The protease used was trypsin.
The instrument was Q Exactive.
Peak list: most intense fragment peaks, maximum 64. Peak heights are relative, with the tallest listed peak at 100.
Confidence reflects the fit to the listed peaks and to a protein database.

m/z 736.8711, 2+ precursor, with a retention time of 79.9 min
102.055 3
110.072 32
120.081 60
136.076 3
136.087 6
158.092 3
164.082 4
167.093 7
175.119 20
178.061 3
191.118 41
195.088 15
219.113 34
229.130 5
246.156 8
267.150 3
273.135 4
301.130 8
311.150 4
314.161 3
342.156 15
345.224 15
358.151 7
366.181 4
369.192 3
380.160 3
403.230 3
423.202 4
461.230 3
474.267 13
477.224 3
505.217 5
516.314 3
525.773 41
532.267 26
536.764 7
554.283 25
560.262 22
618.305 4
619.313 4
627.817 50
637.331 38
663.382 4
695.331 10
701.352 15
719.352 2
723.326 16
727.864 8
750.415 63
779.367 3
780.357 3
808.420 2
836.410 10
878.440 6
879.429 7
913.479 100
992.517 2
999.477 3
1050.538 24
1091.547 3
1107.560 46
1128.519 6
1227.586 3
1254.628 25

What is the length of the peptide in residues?
12 residues long.

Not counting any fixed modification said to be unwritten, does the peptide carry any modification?
None to report.

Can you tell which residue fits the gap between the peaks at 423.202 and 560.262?
The observed gap, 137.060, agrees with the residue mass of histidine (H), 137.059.

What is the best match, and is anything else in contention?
{"AFFGHYLYEVAR": "99%"}

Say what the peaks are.
175.12 = y1; 246.16 = y2; 345.22 = y3; 474.27 = y4; 637.33 = y5; 750.42 = y6; 913.48 = y7; 1050.54 = y8; 525.77 = y8(2+); 1107.56 = y9; 554.28 = y9(2+); 1254.63 = y10; 627.82 = y10(2+); 701.35 = y11(2+); 219.11 = b2; 366.18 = b3; 423.20 = b4; 560.26 = b5; 723.33 = b6; 836.41 = b7; 999.48 = b8; 1128.52 = b9; 1227.59 = b10; 158.09 = y1-NH3; 229.13 = y2-NH3; 191.12 = a2; 532.27 = a5; 695.33 = a6; 808.42 = a7; 727.86 = precursor-H2O(2+); 167.09 = int. GH-CO; 195.09 = int. GH; 273.14 = int. HY-CO; 301.13 = int. HY; 342.16 = int. FGH; 358.15 = int. GHY; 505.22 = int. FGHY; 102.06 = immonium E; 110.07 = immonium H; 120.08 = immonium F; 136.08 = immonium Y

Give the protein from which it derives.
Albumin (ALB, P49065, Oryctolagus cuniculus), residues 157 to 168.

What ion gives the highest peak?
At m/z 913.479 the ion is y7, which denotes the last 7 residues (YLYEVAR), charge 1+.

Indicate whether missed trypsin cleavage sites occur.
None.

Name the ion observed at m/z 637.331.
You are looking at y5 at m/z 637.331, which corresponds to the last 5 residues (YEVAR), charge 1+.